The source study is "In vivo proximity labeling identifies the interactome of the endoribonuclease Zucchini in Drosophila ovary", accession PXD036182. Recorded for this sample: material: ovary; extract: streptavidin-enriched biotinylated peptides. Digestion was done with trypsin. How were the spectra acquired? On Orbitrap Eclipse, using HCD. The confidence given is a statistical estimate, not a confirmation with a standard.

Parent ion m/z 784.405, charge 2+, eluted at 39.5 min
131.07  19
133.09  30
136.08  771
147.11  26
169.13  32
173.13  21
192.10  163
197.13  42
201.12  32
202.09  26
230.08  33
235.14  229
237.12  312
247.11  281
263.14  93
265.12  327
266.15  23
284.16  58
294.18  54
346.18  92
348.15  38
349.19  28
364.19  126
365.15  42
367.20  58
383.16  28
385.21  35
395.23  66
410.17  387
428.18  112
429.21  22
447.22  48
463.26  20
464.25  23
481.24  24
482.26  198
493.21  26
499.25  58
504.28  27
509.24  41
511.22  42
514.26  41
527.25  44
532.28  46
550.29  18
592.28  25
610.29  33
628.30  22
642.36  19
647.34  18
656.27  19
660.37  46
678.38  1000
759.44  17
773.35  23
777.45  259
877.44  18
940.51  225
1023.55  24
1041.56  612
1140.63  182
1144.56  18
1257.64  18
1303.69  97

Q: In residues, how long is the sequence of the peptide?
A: The peptide is 13 residues long.

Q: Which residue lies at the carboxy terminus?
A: The residue is lysine (K).

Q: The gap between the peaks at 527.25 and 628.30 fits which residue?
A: The residue matching the gap of 101.05 is threonine (T), residue mass 101.05.

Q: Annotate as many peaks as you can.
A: {"y6": 678.38, "Imm-Y": 136.08, "y9": 1041.56, "b3-H2O": 410.17, "b2": 265.12, "a2": 237.12, "b2-H2O": 247.11, "y7": 777.45, "YV-CO internal": 235.14, "y8": 940.51, "y4": 482.26, "y10": 1140.63, "TYV internal": 364.19, "b3": 428.18, "y11": 1303.69, "YV internal": 263.14, "TYV-H2O internal": 346.18, "y3": 395.23, "a4": 499.25, "PVS internal": 284.16, "y2": 294.18, "y6-H2O": 660.37, "PVSTF internal": 532.28, "b4": 527.25, "VP internal": 197.13, "b4-H2O": 509.24, "PVST internal": 385.21, "b5-H2O": 610.29, "VP-CO internal": 169.13, "VT internal": 201.12, "y1": 147.11, "y9-H2O": 1023.55, "b6-H2O": 773.35, "PVS-H2O internal": 266.15, "y4-H2O": 464.25, "b5": 628.30, "VT-CO internal": 173.13, "VTYV internal": 463.26, "y7-H2O": 759.44}

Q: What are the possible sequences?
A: YTYVTYVPVSTFK - 99%

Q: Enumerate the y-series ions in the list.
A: y1, y2, y3, y4, y6, y7, y8, y9, y10 and y11.

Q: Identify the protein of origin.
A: Large ribosomal subunit protein eL31 (RpL31, Q9V597), residues 100 to 112.